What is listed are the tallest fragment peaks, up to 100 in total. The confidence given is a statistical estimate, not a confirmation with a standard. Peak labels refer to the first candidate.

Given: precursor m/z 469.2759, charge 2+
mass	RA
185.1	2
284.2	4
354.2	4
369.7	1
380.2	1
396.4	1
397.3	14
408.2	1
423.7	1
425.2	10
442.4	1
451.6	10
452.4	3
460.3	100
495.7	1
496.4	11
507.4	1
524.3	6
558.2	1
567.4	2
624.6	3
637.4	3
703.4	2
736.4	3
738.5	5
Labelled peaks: 185.1 -> y1 +R(+10), 284.2 -> y2 +V, 397.3 -> y3 +L, 496.4 -> y4 +V, 567.4 -> y5 +A, 624.6 -> y6 +G, 738.5 -> y7 +N, 354.2 -> b4-17, 425.2 -> b5-17, 524.3 -> b6-17, 637.4 -> b7-17, 736.4 -> b8-17, 460.3 -> precursor-18^2
Assignment: QANGAVLVR(+10) (99%)
Mods: a heavy SILAC label on R9
Chemical formula: C33[13C]6H70N10[15N]4O12
Theoretical neutral mass: 936.5380 Da
Precursor error: -0.8 ppm
Protein match: Polyribonucleotide nucleotidyltransferase (pnp, A6QGH3)
Residues: 27-35
Measured neutral mass: 936.537 Da

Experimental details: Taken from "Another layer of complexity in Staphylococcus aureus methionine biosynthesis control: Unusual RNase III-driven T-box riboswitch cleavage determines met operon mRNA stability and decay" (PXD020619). This sample is of Staphylococcus aureus subsp. aureus str. Newman origin. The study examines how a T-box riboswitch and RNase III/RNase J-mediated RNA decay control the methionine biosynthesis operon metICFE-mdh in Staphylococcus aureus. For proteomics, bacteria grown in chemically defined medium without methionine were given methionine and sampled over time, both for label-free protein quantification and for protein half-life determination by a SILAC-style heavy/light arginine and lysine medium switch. Peptides were produced with trypsin as the protease. Spectra were acquired by CID fragmentation. Low-resolution MS/MS; allow 0.5 m/z on fragment masses.